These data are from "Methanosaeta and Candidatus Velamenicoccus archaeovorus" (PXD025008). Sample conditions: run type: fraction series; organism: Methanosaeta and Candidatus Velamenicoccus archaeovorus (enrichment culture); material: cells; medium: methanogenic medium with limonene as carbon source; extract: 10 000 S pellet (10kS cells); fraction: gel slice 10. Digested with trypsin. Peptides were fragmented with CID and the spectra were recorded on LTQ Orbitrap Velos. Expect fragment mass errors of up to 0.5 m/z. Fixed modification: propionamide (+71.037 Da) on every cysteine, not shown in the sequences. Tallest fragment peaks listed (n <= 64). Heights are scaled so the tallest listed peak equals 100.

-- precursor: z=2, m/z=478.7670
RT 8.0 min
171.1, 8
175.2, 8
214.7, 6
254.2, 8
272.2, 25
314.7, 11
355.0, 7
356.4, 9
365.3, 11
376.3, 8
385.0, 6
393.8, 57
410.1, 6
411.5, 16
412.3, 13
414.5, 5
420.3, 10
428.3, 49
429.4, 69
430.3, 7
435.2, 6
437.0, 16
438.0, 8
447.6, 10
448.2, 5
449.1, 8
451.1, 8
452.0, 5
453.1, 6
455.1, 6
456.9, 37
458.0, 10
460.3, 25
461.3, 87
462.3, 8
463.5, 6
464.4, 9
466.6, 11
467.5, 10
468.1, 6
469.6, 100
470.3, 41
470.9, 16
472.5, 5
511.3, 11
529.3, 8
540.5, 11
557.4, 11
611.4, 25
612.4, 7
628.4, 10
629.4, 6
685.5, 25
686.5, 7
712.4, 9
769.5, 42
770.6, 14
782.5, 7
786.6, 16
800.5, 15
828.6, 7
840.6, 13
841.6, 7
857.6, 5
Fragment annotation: [(175.2, "y1 +R"), (272.2, "y2 +P"), (428.3, "y3 +R"), (557.4, "y4 +E"), (628.4, "y5 +A"), (314.7, "y5(2+)"), (365.3, "y6(2+) +T"), (786.6, "y7 +G"), (393.8, "y7(2+)"), (857.6, "y8 +A"), (429.4, "y8(2+)"), (171.1, "b2 +VA"), (529.3, "b6"), (685.5, "b7 +R"), (782.5, "b8 +P"), (254.2, "y2-H2O"), (540.5, "y4-NH3"), (611.4, "y5-NH3"), (712.4, "y6-NH3"), (840.6, "y8-NH3"), (511.3, "b6-H2O"), (469.6, "precursor-H2O(2+)"), (612.4, "y5-NH3+i"), (686.5, "b7+i"), (841.6, "y8-NH3+i")]
Hits:
1) VAGTAERPR	0.99
Modifications: none; Formula: C39H69N15O13; Matched intensity: 50%; Bonds covered: 8 of 8; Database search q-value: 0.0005; Measured neutral mass: 955.519 Da